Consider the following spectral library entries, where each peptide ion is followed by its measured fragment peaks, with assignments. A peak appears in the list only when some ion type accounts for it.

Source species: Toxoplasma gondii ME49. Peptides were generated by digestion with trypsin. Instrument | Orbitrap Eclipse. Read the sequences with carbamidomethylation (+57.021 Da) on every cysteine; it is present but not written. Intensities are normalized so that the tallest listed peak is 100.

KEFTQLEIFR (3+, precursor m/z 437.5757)
101.07,12% <imm Q>; 102.05,13% <imm E>; 120.08,51% <imm F>; 158.09,10% <y1-NH3>; 175.12,44% <y1>;
215.14,13% <int(LE-CO)>; 225.12,4% <int(LE-H2O)>; 230.11,4% <int(TQ)>; 233.16,5% <int(IF-CO)>; 240.13,14% <b2-H2O>;
242.15,4% <int(QL)>; 243.13,11% <int(LE)>; 244.63,9% <b4-H2O++>; 249.12,4% <int(FT)>; 258.15,7% <b2>;
261.16,5% <int(IF)>; 305.16,32% <y2-NH3>; 308.66,5% <b5-H2O++>; 322.19,48% <y2>; 387.20,8% <b3-H2O>;
405.21,14% <b3>; 418.25,4% <y3-NH3>; 435.27,91% <y3>; 488.25,26% <b4-H2O>; 506.26,17% <b4>;
546.30,35% <y4-H2O>; 564.32,100% <y4>; 616.31,7% <b5-H2O>; 617.30,10% <b5-NH3>; 634.32,22% <b5>;
677.40,50% <y5>; 747.40,9% <b6>; 788.42,7% <y6-NH3>; 876.44,4% <b7>
Posterior probability: 0.99

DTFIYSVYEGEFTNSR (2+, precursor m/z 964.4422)
120.08,63% <imm F>; 136.08,20% <imm Y>; 175.12,16% <y1>; 199.07,10% <b2-H2O>; 217.08,13% <b2>;
249.12,8% <int(TF)>; 262.15,7% <y2>; 346.14,99% <b3-H2O>; 358.18,7% <y3-H2O>; 362.21,8% <int(TFI)>;
364.15,54% <b3>; 376.20,7% <y3>; 449.24,9% <a4>; 477.24,41% <b4>; 624.31,23% <y5>;
709.32,7% <b6-H2O>; 727.32,7% <b6>; 753.36,11% <y6>; 810.38,59% <y7>; 939.42,37% <y8>;
1102.48,100% <y9>; 1201.55,24% <y10>; 1288.58,80% <y11>; 1434.64,12% <y12-NH3>; 1451.65,56% <b12>
Posterior probability: 0.99

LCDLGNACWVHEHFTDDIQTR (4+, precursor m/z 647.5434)
110.07,19% <imm H>; 120.08,51% <imm F>; 133.04,24% <imm C(cam)>; 159.09,20% <imm W>; 172.07,22% <int(GN)>;
175.12,47% <y1>; 201.12,92% <int(DL-CO)>; 229.12,35% <int(DL)>; 246.13,28% <a2>; 267.11,29% <int(HE)>;
274.12,58% <b2>; 276.07,78% <int(CD)>; 389.15,61% <b3>; 517.31,51% <y4>; 632.34,45% <y5>;
699.83,59% <y11++>; 749.36,42% <y12++>; 842.40,53% <y13++>; 848.42,100% <y7>; 922.42,85% <y14++>;
957.93,42% <y15++>; 958.44,60% <y15++ M+1>; 995.48,65% <y8>; 1014.94,35% <y16++>; 1043.48,72% <y17++>;
1132.53,56% <y9>; 1261.59,42% <y10>; 1398.65,31% <y11>
Posterior probability: 0.99

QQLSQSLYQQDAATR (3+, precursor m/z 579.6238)
101.07,8% <a1>; 136.08,100% <imm Y>; 173.09,6% <int(AT)>; 175.12,19% <y1>; 201.12,5% <int(LS)>;
239.11,10% <b2-H2O>; 240.10,19% <b2-NH3>; 257.13,13% <b2>; 276.17,10% <y2>; 292.13,19% <int(YQ)>;
329.18,6% <int(QLS)>; 347.20,15% <y3>; 353.18,11% <b3-NH3>; 370.21,6% <b3>; 386.19,18% <y7-H2O++>;
418.24,56% <y4>; 439.23,13% <b4-H2O>; 440.22,11% <b4-NH3>; 533.27,62% <y5>; 567.29,12% <b5-H2O>;
585.30,9% <b5>; 643.32,7% <y6-H2O>; 644.30,19% <y6-NH3>; 654.32,38% <b6-H2O>; 655.31,17% <b6-NH3>;
661.33,93% <y6>; 672.33,26% <b6>; 767.40,25% <b7-H2O>; 771.38,9% <y7-H2O>; 772.36,40% <y7-NH3>;
785.42,15% <b7>; 789.39,75% <y7>; 935.43,13% <y8-NH3>; 952.45,70% <y8>; 1152.56,7% <y10>
Posterior probability: 0.99